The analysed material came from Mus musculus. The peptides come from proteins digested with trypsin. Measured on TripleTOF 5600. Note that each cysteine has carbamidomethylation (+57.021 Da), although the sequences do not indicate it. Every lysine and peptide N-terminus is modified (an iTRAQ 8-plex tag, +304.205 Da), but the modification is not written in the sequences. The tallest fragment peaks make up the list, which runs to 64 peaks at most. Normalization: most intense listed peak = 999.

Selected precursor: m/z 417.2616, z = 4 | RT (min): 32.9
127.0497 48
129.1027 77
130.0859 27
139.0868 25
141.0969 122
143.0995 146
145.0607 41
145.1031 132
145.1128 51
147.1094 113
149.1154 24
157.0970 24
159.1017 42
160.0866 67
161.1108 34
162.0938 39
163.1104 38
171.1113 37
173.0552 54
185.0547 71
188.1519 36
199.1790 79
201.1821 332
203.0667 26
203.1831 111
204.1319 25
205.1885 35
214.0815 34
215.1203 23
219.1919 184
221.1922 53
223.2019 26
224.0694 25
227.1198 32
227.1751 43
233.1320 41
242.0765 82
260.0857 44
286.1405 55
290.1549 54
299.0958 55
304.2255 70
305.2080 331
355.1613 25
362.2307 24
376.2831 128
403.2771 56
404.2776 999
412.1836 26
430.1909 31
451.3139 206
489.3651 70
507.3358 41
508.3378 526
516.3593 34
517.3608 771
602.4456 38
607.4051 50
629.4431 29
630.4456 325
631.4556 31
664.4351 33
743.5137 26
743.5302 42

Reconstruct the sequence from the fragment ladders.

Neutral mass 1665.017 Da (precursor m/z 417.2616, 4+).

With water plus a proton (19.018) as the starting point, the y ladder from the C-terminus reads:
y1 451.3139: +432.2961 = K(+304.21)
y2 508.3378: +57.0239 = G
y3 607.4051: +99.0673 = V
y4 664.4351: +57.0300 = G
Interval from the last y ion to the full peptide (MH+): 1001.59 = unidentified residues

From a start of one proton (1.007), the b ions read from the N-terminal end:
b1 404.2776: +403.2703 = V with the terminal +304.21
b2 517.3608: +113.0832 = L/I
b3 630.4456: +113.0848 = L/I
b4 743.5302: +113.0846 = L/I

Joining the ladders at b 743.5302 and y 664.4351: 259.07 = unidentified residues

From these steps alone: VLLL[259.07 Da]GVGK. L = Leu or Ile.

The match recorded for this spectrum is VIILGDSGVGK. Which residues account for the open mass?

259.07 = GDS (calculated 259.080)
The peptide's calculated mass is 1665.029 Da.

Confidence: high
Peak annotations: internal-SG-H2O (127.0497) | internal-GV-CO (129.1027) | internal-SG (145.0607) | internal-GV (157.0970) | internal-LG (171.1113) | internal-GD (173.0552) | internal-DS-H2O (185.0547) | internal-II-CO (199.1790) | internal-DS (203.0667) | internal-II (227.1751) | internal-GDS-H2O (242.0765) | internal-GDS (260.0857) | internal-LGD (286.1405) | a_1 (376.2831) | b_1 (404.2776) | y_1 (451.3139) | a_2 (489.3651) | y_2 (508.3378) | b_2 (517.3608) | a_3 (602.4456) | y_3 (607.4051) | b_3 (630.4456) | y_4 (664.4351) | b_4 (743.5302)